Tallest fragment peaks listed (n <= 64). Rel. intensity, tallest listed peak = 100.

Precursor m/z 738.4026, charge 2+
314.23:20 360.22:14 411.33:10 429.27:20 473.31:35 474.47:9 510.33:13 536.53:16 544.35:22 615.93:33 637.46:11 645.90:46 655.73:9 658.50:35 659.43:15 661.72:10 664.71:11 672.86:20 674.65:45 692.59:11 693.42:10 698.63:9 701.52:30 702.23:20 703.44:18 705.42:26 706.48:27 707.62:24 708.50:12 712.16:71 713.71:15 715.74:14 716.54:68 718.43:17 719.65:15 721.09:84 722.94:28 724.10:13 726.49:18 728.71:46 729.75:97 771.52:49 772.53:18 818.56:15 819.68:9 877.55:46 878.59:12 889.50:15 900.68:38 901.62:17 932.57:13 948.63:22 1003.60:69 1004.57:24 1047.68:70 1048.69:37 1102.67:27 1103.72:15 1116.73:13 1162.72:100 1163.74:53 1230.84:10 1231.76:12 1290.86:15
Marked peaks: 314.23 = b2; 360.22 = y3; 411.33 = b3-18; 429.27 = b3; 473.31 = y4; 474.47 = y4 13C; 544.35 = y5; 615.93 = b10^2+; 645.90 = y11^2+; 658.50 = y6; 659.43 = y6 13C; 705.42 = b5; 729.75 = precursor-18^2+; 771.52 = y7; 772.53 = y7 13C; 818.56 = b6; 819.68 = b6 13C; 900.68 = y8; 901.62 = y8 13C; 932.57 = b7; 1003.60 = b8; 1004.57 = b8 13C; 1047.68 = y9; 1048.69 = y9 13C; 1116.73 = b9; 1162.72 = y10; 1163.74 = y10 13C; 1230.84 = b10; 1290.86 = y11
Rank 1: K(cam)KDFELNALNAR (weak) or (cam)-KKDFELNALNAR (very weak) or KK(cam)DFELNALNAR (very weak)
Localization is not certain.
Protein: Myosin-7 (Myh7, Q91Z83); Protein positions: 1082-1093

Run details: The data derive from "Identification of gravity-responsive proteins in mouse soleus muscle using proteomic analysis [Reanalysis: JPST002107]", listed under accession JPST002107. Source species: Mus musculus. Recorded for this sample: strain: C57BL/6J; material: soleus muscle; treatment: hindlimb unloading. Peptides were produced with trypsin as the protease. Run on LTQ Orbitrap Elite. Expect fragment mass errors of up to 0.5 m/z.